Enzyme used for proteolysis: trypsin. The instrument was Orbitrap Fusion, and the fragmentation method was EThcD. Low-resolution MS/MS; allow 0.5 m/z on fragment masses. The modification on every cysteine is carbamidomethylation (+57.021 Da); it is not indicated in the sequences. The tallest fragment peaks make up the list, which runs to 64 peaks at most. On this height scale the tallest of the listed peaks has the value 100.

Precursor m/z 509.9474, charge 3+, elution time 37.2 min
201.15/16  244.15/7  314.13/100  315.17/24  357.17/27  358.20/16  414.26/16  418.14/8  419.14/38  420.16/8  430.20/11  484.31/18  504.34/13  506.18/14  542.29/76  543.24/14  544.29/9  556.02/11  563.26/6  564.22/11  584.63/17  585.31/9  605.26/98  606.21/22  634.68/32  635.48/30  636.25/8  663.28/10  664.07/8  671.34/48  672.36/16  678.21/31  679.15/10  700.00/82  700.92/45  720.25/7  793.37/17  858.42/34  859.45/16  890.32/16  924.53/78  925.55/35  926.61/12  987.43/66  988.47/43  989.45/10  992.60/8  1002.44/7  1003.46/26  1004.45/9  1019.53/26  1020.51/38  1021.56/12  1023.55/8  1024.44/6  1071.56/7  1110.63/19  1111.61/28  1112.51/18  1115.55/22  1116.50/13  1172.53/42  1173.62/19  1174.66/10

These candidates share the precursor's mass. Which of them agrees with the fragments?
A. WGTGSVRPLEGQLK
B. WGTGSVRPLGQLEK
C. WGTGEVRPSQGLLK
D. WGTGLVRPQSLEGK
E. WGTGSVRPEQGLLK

Option: E; peptide: WGTGSVRPEQGLLK. b, y, c and z ions that find a matching peak: 17 for A, 17 for B, 18 for C, 11 for D and 22 for E.

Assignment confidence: 0.99
Annotated peaks: 314.13: y8^3+, 357.17: z3, 414.26: z4, 419.14: c4, 430.20: y4, 506.18: c5, 542.29: z5, 556.02: z10^2+, 584.63: z11^2+, 605.26: c6, 663.28: z13^2+, 671.34: z6, 700.00: c13^2+, 858.42: c8, 924.53: z8, 987.43: c9, 1023.55: z9, 1110.63: z10, 1115.55: c10, 1172.53: c11